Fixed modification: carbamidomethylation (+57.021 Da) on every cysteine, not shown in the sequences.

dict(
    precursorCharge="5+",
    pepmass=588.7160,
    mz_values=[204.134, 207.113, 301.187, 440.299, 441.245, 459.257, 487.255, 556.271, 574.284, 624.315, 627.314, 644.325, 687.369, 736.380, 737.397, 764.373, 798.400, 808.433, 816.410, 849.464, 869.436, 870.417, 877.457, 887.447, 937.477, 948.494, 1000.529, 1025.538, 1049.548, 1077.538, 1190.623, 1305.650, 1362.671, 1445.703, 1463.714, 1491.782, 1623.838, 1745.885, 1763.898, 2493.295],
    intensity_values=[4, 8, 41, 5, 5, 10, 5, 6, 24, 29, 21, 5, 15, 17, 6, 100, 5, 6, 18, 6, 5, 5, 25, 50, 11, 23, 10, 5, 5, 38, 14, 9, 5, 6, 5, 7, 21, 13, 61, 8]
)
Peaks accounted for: {"a2": 207.113, "y12-H2O++": 737.397, "y8": 1025.538, "y12": 1491.782, "y22": 2493.295}
Best hit: AYIVSQGHLIAHGTPQQILEDEHVKR, 60%
Neutral mass: 2938.544 Da

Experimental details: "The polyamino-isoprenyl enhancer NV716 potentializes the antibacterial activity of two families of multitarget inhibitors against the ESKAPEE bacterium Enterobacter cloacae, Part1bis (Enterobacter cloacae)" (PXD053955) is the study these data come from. Sample origin: Enterobacter cloacae. Digest: trypsin. Recorded on Q Exactive Plus. Fragment m/z values are singly charged equivalents where a charge could be assigned, and as recorded otherwise.